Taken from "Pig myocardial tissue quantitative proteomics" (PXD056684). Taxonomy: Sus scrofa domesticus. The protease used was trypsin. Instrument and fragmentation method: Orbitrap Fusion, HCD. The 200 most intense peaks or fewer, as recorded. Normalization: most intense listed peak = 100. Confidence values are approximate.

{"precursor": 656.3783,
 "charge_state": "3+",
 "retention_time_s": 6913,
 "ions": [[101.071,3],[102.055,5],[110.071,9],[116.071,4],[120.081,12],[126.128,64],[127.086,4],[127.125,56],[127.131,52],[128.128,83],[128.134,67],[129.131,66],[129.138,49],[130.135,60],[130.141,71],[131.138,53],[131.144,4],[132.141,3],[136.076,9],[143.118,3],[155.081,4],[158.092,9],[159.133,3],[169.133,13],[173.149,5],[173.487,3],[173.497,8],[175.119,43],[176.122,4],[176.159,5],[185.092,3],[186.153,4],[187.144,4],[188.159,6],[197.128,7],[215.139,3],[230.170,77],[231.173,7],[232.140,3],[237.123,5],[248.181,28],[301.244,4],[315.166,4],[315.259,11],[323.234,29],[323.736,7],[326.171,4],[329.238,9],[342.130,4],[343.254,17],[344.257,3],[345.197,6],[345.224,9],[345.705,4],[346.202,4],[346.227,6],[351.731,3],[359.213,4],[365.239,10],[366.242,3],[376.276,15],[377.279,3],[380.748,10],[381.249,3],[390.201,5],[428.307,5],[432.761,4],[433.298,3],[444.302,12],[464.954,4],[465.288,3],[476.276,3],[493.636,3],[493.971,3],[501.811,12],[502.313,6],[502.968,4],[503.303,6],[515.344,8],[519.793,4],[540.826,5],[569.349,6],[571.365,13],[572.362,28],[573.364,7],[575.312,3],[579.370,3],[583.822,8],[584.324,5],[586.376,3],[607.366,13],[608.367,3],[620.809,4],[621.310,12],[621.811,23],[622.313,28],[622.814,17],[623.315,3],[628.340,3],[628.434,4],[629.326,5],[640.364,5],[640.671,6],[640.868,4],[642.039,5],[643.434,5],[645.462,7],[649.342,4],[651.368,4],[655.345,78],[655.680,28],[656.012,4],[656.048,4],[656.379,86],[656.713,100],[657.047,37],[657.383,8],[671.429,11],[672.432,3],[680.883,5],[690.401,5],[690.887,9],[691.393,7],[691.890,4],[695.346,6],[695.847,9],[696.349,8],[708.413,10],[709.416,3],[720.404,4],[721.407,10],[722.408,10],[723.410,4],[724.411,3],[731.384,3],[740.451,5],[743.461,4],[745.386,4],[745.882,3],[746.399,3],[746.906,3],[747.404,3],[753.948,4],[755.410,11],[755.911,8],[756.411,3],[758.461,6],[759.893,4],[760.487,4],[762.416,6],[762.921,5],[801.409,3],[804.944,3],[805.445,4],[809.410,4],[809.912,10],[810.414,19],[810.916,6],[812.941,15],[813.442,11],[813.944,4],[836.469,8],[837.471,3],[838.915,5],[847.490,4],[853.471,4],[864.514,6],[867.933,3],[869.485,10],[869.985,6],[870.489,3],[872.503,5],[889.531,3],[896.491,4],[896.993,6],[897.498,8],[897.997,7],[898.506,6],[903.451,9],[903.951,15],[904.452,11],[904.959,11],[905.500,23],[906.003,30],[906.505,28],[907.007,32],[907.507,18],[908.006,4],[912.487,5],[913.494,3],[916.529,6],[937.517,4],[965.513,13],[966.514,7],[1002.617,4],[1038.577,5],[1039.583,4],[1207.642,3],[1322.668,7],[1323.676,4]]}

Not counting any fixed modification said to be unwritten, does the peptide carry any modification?
Yes. Modification(s): a TMT 6/10/11-plex tag on the N-terminus, deamidation on Q6 and a TMT 6/10/11-plex tag on K11.

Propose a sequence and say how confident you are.
[TMT6plex]-LTYTQQ[Deamidated]LEDLK[TMT6plex]R
Certainty: 95%
Other candidates: none

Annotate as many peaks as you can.
- imm(Q), 101.071
- imm(E), 102.055
- reporter ion, 126.128
- reporter ion, 127.125
- reporter ion, 127.131
- reporter ion, 128.128
- reporter ion, 128.134
- reporter ion, 129.131
- reporter ion, 129.138
- reporter ion, 130.135
- reporter ion, 130.141
- reporter ion, 131.138
- reporter ion, 131.144
- reporter ion isotope, 132.141
- imm(Y), 136.076
- y1-NH3+, 158.092
- y1+, 175.119
- y1+ isotope, 176.122
- cleaved tag, 230.170
- cleaved tag isotope, 231.173
- a1+, 315.259
- y3++, 323.234
- y3++ isotope, 323.736
- b1+, 343.254
- b1+ isotope, 344.257
- y4++, 380.748
- y4++ isotope, 381.249
- b2+, 444.302
- y6++, 501.811
- y6++ isotope, 502.313
- a3+, 579.370
- internal-DLK[TMT6plex], 586.376
- b3+, 607.366
- b3+ isotope, 608.367
- y3-NH3+, 628.434
- y3+, 645.462
- prec+++, 656.379
- prec+++ isotope, 656.713
- prec+++ 2nd isotope, 657.047
- prec+++ 3rd isotope, 657.383
- y9++, 680.883
- b4-H2O+, 690.401
- b4+, 708.413
- b4+ isotope, 709.416
- y4-NH3+, 743.461
- y4+, 760.487
- y10++, 762.416
- y10++ isotope, 762.921
- y11++, 812.941
- y11++ isotope, 813.442
- y11++ 2nd isotope, 813.944
- b5+, 836.469
- b5+ isotope, 837.471
- y5-NH3+, 872.503
- y5+, 889.531
- a6+, 937.517
- b6+, 965.513
- b6+ isotope, 966.514
- y6+, 1002.617
- b8+, 1207.642
- b9+, 1322.668
- b9+ isotope, 1323.676